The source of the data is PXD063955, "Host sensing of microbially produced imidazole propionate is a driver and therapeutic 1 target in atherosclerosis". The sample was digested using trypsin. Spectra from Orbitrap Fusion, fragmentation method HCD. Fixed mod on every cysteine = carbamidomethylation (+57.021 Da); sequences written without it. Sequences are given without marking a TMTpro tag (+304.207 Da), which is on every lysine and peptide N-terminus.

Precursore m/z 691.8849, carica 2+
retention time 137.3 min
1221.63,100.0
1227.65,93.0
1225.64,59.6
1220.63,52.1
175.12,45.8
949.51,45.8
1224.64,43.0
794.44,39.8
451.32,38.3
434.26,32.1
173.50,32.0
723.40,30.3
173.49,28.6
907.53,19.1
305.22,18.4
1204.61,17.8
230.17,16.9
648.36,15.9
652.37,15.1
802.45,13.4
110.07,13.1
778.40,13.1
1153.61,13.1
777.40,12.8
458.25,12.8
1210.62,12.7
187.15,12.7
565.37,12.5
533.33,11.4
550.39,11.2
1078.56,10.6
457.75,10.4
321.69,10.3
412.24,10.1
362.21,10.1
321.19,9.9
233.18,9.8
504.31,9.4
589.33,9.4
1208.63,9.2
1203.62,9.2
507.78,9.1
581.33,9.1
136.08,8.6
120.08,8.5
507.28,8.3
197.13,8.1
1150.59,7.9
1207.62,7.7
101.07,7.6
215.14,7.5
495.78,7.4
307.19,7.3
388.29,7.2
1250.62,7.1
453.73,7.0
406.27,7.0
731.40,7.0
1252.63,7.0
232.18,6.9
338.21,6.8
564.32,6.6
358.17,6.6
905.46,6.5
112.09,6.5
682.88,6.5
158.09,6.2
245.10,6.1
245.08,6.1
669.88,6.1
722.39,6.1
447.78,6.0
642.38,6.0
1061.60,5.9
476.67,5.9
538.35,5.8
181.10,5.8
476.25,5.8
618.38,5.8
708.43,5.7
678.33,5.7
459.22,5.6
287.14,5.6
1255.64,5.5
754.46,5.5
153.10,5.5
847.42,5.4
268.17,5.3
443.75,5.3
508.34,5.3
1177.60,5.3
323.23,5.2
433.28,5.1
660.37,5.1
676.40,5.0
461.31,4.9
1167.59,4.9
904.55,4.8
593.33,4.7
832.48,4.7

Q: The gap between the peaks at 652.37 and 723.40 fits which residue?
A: The gap equals 71.03 and corresponds to alanine (A), which has a residue mass of 71.04.

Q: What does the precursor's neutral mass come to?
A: Taking the proton mass 1.00728 off the m/z and then multiplying by 2 gives 1381.755 Da.

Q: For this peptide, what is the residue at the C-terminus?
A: R, arginine.

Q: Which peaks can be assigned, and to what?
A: 175.12 y1, 476.25 y4, 589.33 y5, 660.37 y6, 731.40 y7, 802.45 y8, 949.51 y9, 434.26 b1, 581.33 b2, 652.37 b3, 723.40 b4, 794.44 b5, 907.53 b6, 158.09 y1-NH3, 287.14 y2-NH3, 358.17 y3-NH3, 459.22 y4-NH3, 1061.60 b8-H2O, 406.27 a1, 682.88 precursor-H2O^2, 112.09 Imm-R-NH3, 120.08 Imm-F, 305.22 whole tag

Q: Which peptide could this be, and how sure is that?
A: EFAAALTAER
Confidence in the match: high
Alternatives: n/a

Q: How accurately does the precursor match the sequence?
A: By calculation the m/z is 691.8836, which means an error of +1.9 ppm.

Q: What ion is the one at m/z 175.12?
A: The signal at m/z 175.12 is annotated y1: the last residue (R), charge 1+.